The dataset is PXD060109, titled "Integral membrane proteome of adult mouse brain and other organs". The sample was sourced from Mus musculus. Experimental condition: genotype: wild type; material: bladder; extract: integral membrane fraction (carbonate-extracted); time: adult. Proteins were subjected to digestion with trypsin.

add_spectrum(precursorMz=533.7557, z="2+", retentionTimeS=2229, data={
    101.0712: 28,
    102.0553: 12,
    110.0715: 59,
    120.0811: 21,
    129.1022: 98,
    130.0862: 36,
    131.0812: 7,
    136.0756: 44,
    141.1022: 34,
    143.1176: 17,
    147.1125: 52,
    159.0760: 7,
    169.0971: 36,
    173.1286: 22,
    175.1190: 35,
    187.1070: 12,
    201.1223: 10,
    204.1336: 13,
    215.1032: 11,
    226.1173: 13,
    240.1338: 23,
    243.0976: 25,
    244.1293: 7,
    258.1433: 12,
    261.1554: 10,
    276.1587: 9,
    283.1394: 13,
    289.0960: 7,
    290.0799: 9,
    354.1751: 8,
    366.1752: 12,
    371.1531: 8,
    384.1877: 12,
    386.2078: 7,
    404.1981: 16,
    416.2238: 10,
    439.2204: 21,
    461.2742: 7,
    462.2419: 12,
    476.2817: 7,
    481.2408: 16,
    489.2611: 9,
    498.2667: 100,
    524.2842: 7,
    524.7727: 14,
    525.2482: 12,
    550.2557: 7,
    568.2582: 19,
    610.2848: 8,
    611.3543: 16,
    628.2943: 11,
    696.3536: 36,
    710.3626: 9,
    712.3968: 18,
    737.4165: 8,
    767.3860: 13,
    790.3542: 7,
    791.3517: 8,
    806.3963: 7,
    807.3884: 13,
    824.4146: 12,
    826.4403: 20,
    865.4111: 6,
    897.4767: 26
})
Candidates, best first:
1) (fo)-DVQKEYEK	high, 85%
2) other	very low, 15%
Modifications: formylation on the N-terminus; Elemental formula: C46H71N11O18; Matched intensity: 44%; Backbone bonds with an ion: 7 of 7; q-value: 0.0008; Protein match: Sarcolemmal membrane-associated protein (Slmap, Q3URD3); Precursor neutral mass: 1065.497 Da; Residues the ladder does not order: none
Marked peaks:
101.0712,Imm-Q
102.0553,Imm-E
129.1022,y1-18
130.0862,y1-17
136.0756,Imm-Y
147.1125,y1
215.1032,a2
243.0976,b2
258.1433,y2-18
276.1587,y2
371.1531,b3
404.1981,y6-17^2+
439.2204,y3
462.2419,y7^2+
481.2408,b4-18
525.2482,precursor-17^2+
550.2557,y4-18
568.2582,y4
610.2848,b5-18
628.2943,b5
696.3536,y5
791.3517,b6
806.3963,y6-18
807.3884,y6-17
824.4146,y6